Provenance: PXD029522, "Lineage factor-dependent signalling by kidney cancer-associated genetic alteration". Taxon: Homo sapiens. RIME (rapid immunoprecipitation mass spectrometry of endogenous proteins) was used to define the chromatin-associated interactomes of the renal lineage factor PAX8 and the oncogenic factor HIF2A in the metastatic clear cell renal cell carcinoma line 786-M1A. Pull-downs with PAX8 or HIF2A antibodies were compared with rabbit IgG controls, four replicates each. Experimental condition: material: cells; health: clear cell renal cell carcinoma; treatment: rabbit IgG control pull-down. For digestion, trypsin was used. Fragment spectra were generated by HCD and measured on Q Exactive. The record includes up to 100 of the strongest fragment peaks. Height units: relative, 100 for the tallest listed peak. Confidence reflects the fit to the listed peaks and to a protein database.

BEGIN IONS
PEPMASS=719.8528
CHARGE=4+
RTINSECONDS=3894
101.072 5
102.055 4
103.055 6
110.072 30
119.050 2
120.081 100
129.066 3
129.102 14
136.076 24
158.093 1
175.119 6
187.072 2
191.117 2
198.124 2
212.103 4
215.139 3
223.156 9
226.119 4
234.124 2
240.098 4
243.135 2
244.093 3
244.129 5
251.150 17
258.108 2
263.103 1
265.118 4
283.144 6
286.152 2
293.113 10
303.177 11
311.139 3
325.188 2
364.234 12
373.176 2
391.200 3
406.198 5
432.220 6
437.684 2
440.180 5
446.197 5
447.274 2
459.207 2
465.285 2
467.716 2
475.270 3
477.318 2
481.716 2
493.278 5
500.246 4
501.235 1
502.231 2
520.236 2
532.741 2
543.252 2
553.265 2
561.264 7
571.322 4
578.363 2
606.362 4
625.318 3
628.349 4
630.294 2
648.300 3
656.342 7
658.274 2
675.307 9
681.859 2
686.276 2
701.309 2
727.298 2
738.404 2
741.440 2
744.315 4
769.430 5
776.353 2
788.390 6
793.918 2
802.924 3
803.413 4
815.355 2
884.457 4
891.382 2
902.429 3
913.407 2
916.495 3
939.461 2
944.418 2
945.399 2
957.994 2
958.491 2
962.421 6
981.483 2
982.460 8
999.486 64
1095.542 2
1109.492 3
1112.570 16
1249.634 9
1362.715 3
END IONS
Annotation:
| m/z | ion |
|---|---|
| 175.119 | y1 |
| 303.177 | y2 |
| 432.220 | y3 |
| 561.264 | y4 |
| 675.307 | y5 |
| 788.390 | y6 |
| 902.429 | y7 |
| 999.486 | y8 |
| 500.246 | y8++ |
| 1112.570 | y9 |
| 1249.634 | y10 |
| 625.318 | y10++ |
| 1362.715 | y11 |
| 681.859 | y11++ |
| 738.404 | y12++ |
| 802.924 | y13++ |
| 884.457 | y14++ |
| 957.994 | y15++ |
| 263.103 | b2 |
| 391.200 | b3 |
| 520.236 | b4 |
| 648.300 | b5 |
| 776.353 | b6 |
| 891.382 | b7 |
| 446.197 | b7++ |
| 962.421 | b8 |
| 481.716 | b8++ |
| 1109.492 | b9 |
| 701.309 | b11++ |
| 939.461 | b15++ |
| 158.093 | y1-NH3 |
| 286.152 | y2-NH3 |
| 543.252 | y4-H2O |
| 658.274 | y5-NH3 |
| 981.483 | y8-H2O |
| 982.460 | y8-NH3 |
| 1095.542 | y9-NH3 |
| 793.918 | y13-H2O++ |
| 502.231 | b4-H2O |
| 630.294 | b5-H2O |
| 437.684 | b7-NH3++ |
| 944.418 | b8-H2O |
| 945.399 | b8-NH3 |
| 187.072 | internal N(+0.98)A |
| 212.103 | internal PN |
| 215.139 | internal EI-CO |
| 223.156 | internal LH-CO |
| 240.098 | internal EQ-H2O |
| 243.135 | internal EI |
| 244.093 | internal QN(+0.98) |
| 244.129 | internal N(+0.98)K |
| 251.150 | internal LH |
| 258.108 | internal EQ |
| 265.118 | internal YE-CO |
| 283.144 | internal FY-CO |
| 293.113 | internal YE |
| 311.139 | internal FY |
| 325.188 | internal LPN |
| 364.234 | internal ILH |
| 406.198 | internal YEI |
| 440.180 | internal FYE |
| 477.318 | internal ILHL |
| 493.278 | internal EILH |
| 501.235 | internal N(+0.98)KEQ |
| 553.265 | internal FYEI |
| 101.072 | Imm-Q |
| 102.055 | Imm-E |
| 110.072 | Imm-H |
| 120.081 | Imm-F |
| 136.076 | Imm-Y |
| 958.491 | y15++ iso1 |
Leading candidate: FN(+0.98)KEQQN(+0.98)AFYEILHLPNLNEEQR
Reliability: high, 90%
Also possible: FN(+0.98)KEQQ(+0.98)NAFYEILHLPNLNEEQR - very low, 5%
Too few site-determining ions to place the modification firmly.
PTMs: deamidation on N2 and deamidation on N7
Chemical formula: C128H190N34O42
Theoretical neutral mass: 2875.3777 Da
Intensity explained: 84%
Source protein: Immunoglobulin G-binding protein A (spa, P38507)
Residues: 216-238
Species: Staphylococcus aureus
Neutral mass: 2875.382 Da